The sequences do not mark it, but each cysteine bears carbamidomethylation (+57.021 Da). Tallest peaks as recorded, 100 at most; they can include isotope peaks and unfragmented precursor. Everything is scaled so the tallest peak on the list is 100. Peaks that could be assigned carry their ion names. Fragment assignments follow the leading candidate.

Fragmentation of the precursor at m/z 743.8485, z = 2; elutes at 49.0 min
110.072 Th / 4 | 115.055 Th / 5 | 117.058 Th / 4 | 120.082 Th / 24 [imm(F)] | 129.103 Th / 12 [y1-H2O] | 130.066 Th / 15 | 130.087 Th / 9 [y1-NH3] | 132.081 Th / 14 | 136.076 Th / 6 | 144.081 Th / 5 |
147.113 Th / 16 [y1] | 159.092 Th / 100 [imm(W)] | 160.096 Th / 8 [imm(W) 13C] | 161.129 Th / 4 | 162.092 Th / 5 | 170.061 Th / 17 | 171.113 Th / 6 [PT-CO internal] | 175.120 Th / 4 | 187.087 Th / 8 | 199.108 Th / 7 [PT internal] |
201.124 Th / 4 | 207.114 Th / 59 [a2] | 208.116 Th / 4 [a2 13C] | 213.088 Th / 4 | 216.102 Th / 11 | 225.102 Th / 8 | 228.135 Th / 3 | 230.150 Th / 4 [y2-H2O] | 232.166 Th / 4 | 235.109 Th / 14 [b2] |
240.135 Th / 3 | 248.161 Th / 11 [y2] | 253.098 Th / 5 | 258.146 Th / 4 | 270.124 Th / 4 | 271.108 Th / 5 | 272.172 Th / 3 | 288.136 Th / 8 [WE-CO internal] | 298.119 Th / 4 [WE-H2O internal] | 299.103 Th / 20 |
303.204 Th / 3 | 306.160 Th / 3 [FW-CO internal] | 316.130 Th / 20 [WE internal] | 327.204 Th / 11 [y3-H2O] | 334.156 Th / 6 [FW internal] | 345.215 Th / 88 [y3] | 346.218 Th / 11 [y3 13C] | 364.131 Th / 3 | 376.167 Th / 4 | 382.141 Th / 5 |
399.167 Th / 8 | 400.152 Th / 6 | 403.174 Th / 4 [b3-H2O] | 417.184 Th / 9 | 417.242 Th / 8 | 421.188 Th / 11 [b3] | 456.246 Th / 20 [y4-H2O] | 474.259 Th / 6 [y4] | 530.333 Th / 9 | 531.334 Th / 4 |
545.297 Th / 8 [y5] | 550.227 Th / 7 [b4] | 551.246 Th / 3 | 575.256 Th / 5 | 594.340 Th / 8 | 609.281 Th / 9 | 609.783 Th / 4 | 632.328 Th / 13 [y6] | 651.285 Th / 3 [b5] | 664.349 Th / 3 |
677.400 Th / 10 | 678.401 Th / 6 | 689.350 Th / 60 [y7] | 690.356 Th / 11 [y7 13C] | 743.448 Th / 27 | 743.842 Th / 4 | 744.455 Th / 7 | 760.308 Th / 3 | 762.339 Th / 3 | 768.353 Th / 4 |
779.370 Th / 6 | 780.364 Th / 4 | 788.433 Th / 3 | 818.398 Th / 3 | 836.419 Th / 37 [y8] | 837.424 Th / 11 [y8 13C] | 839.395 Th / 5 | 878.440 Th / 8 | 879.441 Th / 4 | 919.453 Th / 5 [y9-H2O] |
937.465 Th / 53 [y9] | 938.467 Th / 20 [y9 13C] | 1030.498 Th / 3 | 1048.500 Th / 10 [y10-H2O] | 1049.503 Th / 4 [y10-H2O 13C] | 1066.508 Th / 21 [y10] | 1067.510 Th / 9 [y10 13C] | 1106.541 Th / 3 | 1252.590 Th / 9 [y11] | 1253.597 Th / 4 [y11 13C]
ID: SFWETFGSAEPTK
Conf.: very high, 99%
Also possible: nothing close
PTMs: none | Molecular formula: C69H95N15O22 | Mass error: +3.3 ppm | Bond coverage: 11 of 12 | Protein: ADP-ribosylation factor GTPase-activating protein 1 (ARFGAP1, Q8N6T3) | Residues: 327-339 | Protein's organism: Homo sapiens

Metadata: The analysed material came from Homo sapiens. Fragmentation mode: HCD.